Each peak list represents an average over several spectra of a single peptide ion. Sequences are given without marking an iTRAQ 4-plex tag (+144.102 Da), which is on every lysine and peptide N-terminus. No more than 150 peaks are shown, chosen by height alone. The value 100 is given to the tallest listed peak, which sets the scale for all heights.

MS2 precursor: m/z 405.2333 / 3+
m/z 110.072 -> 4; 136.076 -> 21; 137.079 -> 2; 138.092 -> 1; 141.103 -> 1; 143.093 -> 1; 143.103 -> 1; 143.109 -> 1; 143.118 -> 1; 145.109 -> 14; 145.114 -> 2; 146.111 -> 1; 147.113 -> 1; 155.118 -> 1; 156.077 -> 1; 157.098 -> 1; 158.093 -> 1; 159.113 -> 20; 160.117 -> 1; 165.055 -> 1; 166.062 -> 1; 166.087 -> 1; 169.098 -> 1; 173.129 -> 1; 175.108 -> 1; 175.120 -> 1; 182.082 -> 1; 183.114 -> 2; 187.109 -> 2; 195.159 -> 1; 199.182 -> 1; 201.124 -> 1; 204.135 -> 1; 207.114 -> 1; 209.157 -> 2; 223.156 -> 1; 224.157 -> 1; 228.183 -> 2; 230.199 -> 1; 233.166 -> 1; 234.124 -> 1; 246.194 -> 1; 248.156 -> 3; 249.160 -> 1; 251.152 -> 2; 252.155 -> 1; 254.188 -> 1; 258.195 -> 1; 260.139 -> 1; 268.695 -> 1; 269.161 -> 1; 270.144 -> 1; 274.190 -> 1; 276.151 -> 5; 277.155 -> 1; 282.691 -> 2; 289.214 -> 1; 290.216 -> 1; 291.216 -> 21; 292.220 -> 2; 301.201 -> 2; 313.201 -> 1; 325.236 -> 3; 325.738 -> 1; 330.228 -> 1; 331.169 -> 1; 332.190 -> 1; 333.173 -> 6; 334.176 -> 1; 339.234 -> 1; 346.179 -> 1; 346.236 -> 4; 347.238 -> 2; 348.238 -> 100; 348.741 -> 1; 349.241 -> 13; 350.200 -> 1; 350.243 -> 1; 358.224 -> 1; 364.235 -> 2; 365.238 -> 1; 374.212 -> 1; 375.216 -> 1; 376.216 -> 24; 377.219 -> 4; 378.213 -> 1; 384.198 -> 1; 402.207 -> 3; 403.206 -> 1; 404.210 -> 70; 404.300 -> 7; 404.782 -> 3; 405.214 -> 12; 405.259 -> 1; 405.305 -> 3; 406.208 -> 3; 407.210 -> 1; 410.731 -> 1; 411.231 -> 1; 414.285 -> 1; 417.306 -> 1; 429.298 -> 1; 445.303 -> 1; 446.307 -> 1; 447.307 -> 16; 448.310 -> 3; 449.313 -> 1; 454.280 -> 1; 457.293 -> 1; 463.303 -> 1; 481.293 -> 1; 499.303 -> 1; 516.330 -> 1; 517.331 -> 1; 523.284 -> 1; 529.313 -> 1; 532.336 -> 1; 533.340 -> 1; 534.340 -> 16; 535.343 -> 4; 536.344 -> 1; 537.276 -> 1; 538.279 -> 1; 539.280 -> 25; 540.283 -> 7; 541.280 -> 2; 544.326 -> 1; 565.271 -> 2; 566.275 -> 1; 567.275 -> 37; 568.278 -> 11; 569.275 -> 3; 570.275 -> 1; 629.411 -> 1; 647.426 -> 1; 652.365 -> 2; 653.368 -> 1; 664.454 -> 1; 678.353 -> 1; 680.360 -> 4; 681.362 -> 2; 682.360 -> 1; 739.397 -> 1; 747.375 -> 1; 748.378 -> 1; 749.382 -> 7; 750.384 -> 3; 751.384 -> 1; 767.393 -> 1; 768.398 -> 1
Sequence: MGAYLSVGK (confidence 99%)
Mods: only the fixed ones | Elemental formula: C49[13C]6H92N12[15N]2O14S | Share of listed intensity explained: 71% | Protein match: Leucine aminopeptidase (LAP, Q8IL11) | Organism: Plasmodium falciparum | Residues whose order the peaks leave open: A3-Y4
Peaks accounted for:
136.076,immonium Y
137.079,immonium Y iso1
145.109,whole tag
146.111,whole tag iso1
157.098,int(VG)
159.113,int(SV-CO)
160.117,int(SV-CO) iso1
169.098,int(SV-H2O)
173.129,int(LS-CO)
183.114,int(LS-H2O)
187.109,int(SV)
201.124,int(LS)
224.157,y3++
248.156,a1
249.160,int(YL-CO)
274.190,y1-NH3
276.151,b1
277.155,int(YL)
291.216,y1
292.220,y1 iso1
330.228,y2-H2O
333.173,b2
334.176,b2 iso1
348.238,y2
349.241,y2 iso1
350.243,y2 iso2
376.216,a3
377.219,a3 iso1
405.214,int(GAYL)
429.298,y3-H2O
447.307,y3
448.310,y3 iso1
449.313,y3 iso2
516.330,y4-H2O
517.331,y4-H2O iso1
534.340,y4
535.343,y4 iso1
536.344,y4 iso2
539.280,a4
540.283,a4 iso1
541.280,a4 iso2
567.275,b4
568.278,b4 iso1
569.275,b4 iso2
570.275,b4 iso3
629.411,y5-H2O
647.426,y5
652.365,a5
653.368,a5 iso1
680.360,b5
681.362,b5 iso1
682.360,b5 iso2
739.397,a6
749.382,b6-H2O
750.384,b6-H2O iso1
751.384,b6-H2O iso2
767.393,b6
768.398,b6 iso1

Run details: The origin of the sample is Plasmodium falciparum. Fragmentation = HCD.